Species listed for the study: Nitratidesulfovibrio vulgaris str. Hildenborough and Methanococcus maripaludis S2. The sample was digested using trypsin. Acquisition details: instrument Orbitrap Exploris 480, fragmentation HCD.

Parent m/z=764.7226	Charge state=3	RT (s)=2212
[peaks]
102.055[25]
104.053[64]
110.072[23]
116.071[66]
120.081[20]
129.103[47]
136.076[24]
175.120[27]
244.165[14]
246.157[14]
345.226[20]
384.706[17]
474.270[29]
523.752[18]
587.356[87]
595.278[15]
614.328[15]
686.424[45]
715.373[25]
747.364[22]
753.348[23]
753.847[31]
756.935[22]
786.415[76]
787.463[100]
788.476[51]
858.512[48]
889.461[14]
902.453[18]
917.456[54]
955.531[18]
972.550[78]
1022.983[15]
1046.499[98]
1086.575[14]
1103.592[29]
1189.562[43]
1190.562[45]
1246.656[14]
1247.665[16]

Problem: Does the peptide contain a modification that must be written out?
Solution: Yes, record methylation on E11.

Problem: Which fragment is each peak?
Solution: 102.055: imm E; 104.053: imm M; 120.081: b2-17^2; 175.120: y1; 246.157: y2; 345.226: y3; 384.706: b8-18^2; 474.270: y4; 523.752: b10^2; 587.356: y5; 595.278: b11^2; 614.328: b6; 686.424: y6; 715.373: b7; 753.348: b14^2; 753.847: b14^2 13C; 786.415: b8; 787.463: y7; 858.512: y8; 889.461: a9; 917.456: b9; 955.531: y9-17; 972.550: y9; 1046.499: b10; 1086.575: y10-17; 1103.592: y10; 1189.562: b11; 1190.562: b11 13C; 1246.656: y11; 1247.665: y11 13C

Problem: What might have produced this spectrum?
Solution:
1. RVGETATAMEE[+14.0157]MNATVLEVAR (90%)

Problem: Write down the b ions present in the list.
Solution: b6, b7, b8, b9, b10, b11 and b14.

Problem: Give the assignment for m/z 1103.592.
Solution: m/z 1103.592 is identified as y10, representing the last 10 residues (MNATVLEVAR), charge 1+.

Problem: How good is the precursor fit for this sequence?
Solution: Calculated m/z 764.7156 implies an error of +9.2 ppm.